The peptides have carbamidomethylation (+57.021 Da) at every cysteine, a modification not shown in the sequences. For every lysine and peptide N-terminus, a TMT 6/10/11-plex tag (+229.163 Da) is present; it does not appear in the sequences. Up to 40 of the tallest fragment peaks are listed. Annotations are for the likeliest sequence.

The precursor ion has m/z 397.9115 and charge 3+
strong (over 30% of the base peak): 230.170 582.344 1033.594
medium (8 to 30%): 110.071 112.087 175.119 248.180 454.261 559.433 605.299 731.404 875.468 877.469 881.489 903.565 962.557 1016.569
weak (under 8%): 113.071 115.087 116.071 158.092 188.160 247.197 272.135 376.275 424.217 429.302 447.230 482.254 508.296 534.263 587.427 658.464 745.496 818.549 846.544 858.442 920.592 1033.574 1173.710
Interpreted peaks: 175.119 y1+, 447.230 y4+, 534.263 y5+, 605.299 y6+, 587.427 b1+, 658.464 b2+, 745.496 b3+, 846.544 b4+, 903.565 b5+, 158.092 y1-NH3+, 272.135 y2-NH3+, 559.433 a1+, 818.549 a4+, 112.087 Imm-R-NH3, 230.170 whole tag
Peptide: KASTGNR
Match confidence: 0.99
Runners-up: n/a
PTMs: only the fixed ones | Matched intensity: 30% | Bonds covered: 6 of 6 | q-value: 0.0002 | Neutral mass: 1190.713 Da

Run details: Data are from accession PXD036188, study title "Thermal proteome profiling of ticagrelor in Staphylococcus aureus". The biological material was derived from Staphylococcus aureus. Conditions of this sample: tmt mix: ticagrelor doses and temperatures (2D thermal proteome profiling). For digestion, trypsin was used. For these measurements the instrument was Q Exactive.